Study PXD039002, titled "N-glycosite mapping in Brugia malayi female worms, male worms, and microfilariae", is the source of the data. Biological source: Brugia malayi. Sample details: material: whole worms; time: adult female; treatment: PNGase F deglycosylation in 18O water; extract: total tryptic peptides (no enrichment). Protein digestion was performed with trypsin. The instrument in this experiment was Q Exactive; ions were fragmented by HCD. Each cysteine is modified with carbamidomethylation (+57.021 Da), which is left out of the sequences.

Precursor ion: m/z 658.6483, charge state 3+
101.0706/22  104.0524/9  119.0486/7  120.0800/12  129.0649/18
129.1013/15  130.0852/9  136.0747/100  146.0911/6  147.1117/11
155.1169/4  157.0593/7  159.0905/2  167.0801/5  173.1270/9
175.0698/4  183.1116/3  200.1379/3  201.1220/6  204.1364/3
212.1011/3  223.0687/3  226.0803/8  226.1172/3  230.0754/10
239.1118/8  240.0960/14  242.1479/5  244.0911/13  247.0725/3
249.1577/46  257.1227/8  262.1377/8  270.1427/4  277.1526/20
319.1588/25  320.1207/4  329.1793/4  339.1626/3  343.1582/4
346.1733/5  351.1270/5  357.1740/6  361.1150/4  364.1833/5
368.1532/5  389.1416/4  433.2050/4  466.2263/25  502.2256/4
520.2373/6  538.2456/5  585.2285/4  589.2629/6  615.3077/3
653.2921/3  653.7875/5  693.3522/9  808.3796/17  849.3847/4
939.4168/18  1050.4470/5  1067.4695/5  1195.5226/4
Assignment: YLSSSIQQQMDNLFGDK
Estimated confidence: 99%
Formula: C85H132N22O30S
Calculated monoisotopic mass: 1972.9200 Da
Explained intensity: 78%
Cleavages seen: 12 of 16
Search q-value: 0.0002
Organism: Brugia malayi
Precursor neutral mass: 1972.923 Da
Order not shown by the fragments: Y1-L2, I6-Q7, N12-L13
Peak identities: Y immonium (136.07) | a2 (249.16) | y4 (466.23) | y3 (319.16) | Q immonium (101.07) | b2 (277.15) | y8 (939.42) | y7 (808.38) | y1-H2O (129.10) | F immonium (120.08) | y1 (147.11) | internal-DN (230.08) | internal-LS-CO (173.13) | y1-NH3 (130.09) | y6 (693.35) | M immonium (104.05) | internal-QQ (257.12) | y2 (262.14) | internal-SS-H2O (157.06) | internal-LS (201.12) | b5-H2O (520.24) | y10-H2O 2+ (589.26) | y11-NH3 2+ (653.79) | b3 (364.18) | y9 (1067.47) | b5 (538.25) | b3-H2O (346.17) | y9-NH3 (1050.45) | internal-IQ (242.15) | b4-H2O (433.21) | y10 (1195.52) | internal-SS (175.07) | internal-MDN (361.12) | internal-FGD (320.12) | internal-DNL (343.16) | y15 2+ (849.38) | internal-SIQ (329.18) | internal-LS-H2O (183.11) | internal-MD (247.07) | y11-H2O 2+ (653.29)